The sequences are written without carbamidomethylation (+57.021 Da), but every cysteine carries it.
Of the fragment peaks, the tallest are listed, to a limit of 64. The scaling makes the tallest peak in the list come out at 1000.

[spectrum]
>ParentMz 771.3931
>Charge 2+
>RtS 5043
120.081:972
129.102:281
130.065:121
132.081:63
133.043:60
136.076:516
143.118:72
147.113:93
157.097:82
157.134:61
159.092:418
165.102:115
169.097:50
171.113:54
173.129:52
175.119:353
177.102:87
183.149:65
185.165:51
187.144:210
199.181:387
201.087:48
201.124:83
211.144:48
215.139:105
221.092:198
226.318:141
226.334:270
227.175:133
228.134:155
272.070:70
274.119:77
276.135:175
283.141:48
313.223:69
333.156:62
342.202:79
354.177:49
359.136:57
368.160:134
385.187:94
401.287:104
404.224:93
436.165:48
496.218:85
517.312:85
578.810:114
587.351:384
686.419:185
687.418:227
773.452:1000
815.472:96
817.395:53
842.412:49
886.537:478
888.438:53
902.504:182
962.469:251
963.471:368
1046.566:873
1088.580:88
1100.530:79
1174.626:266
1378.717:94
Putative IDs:
* YGFQCISVGELLR | high, 99%
Elemental formula: C69H108N18O20S
Monoisotopic mass: 1540.7708 Da
Precursor mass error: +0.5 ppm
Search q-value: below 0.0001
From protein: Adenylate kinase 5 (Ak5, A0A8I6GL77)
Species: Rattus norvegicus
Neutral mass: 1540.772 Da
Residues the ladder does not order: G9-E10
Peak assignments: imm. F (120.081); int(VG-28) (129.102); imm. C(cam) (133.043); imm. Y (136.076); int(VG) (157.097); int(IS-28) (173.129); y1 (175.119); int(LL-28) (199.181); int(IS) (201.124); b2 (221.092); int(LL) (227.175); int(FQ) (276.135); int(GFQ) (333.156); b3 (368.160); y3 (401.287); int(FQC) (436.165); b4 (496.218); y10-18^2+ (578.810); y5 (587.351); y6 (686.419); y7 (773.452); y8 (886.537); y9 (1046.566); y10 (1174.626); y12 (1378.717)

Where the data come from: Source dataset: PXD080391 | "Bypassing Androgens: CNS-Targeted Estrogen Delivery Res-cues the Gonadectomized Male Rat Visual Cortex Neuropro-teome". organism=Rattus norvegicus. The study asks how androgen deprivation by orchiectomy changes the visual cortex proteome of male Brown Norway rats. It also tests whether brain-targeted estradiol delivery from DHED prodrug eye drops reverses these changes. The discovery comparison is intact (naive) versus orchiectomized rats, n=5 each; a second set compares orchiectomized rats given DHED or vehicle eye drops for 21 days. The sample: strain: Brown Norway; material: visual cortex; treatment: orchiectomy. The protease here was trypsin. What were the spectra measured on? Orbitrap Exploris 480.